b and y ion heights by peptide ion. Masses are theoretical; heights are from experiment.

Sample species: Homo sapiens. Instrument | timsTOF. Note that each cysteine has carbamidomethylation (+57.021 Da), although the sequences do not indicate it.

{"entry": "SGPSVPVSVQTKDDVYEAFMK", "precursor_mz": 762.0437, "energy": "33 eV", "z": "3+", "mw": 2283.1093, "data": {"329.146": [50, "b4+"],"428.214": [37, "b5+"],"496.259": [77, "y4+"],"559.247": [82, "y9++"],"625.301": [45, "y5+"],"787.382": [100, "y13++"],"788.365": [70, "y6+"],"810.436": [93, "b9+"],"928.959": [97, "y16++"],"930.455": [77, "b18++"],"978.493": [43, "y17++"],"1022.009": [62, "y18++"]}}

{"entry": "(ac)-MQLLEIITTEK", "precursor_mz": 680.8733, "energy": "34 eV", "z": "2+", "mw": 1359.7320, "data": {"276.155": [20, "y2+"],"302.117": [53, "b2+"],"377.203": [32, "y3+"],"415.201": [58, "b3+"],"478.251": [55, "y4+"],"528.285": [12, "b4+"],"591.335": [29, "y5+"],"657.328": [21, "b5+"],"704.419": [57, "y6+"],"770.412": [33, "b6+"],"833.461": [28, "y7+"],"883.496": [24, "b7+"],"946.546": [100, "y8+"],"984.543": [35, "b8+"],"1059.630": [93, "y9+"],"1187.688": [21, "y10+"]}}

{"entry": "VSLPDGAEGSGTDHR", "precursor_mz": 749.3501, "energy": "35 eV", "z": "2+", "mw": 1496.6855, "data": {"312.178": [73, "y2+"],"569.293": [100, "b6+"],"640.330": [45, "b7+"],"729.327": [36, "y7+"],"858.370": [87, "y8+"],"929.407": [16, "y9+"],"1311.592": [19, "y13+"]}}

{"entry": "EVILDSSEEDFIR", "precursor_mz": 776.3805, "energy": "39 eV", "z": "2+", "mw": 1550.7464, "data": {"229.118": [100, "b2+"],"435.271": [94, "y3+"],"455.286": [52, "b4+"],"550.298": [38, "y4+"],"657.345": [44, "b6+"],"679.341": [36, "y5+"],"808.384": [68, "y6+"],"895.416": [44, "y7+"],"982.448": [63, "y8+"],"1097.475": [75, "y9+"],"1210.559": [58, "y10+"],"1323.643": [44, "y11+"]}}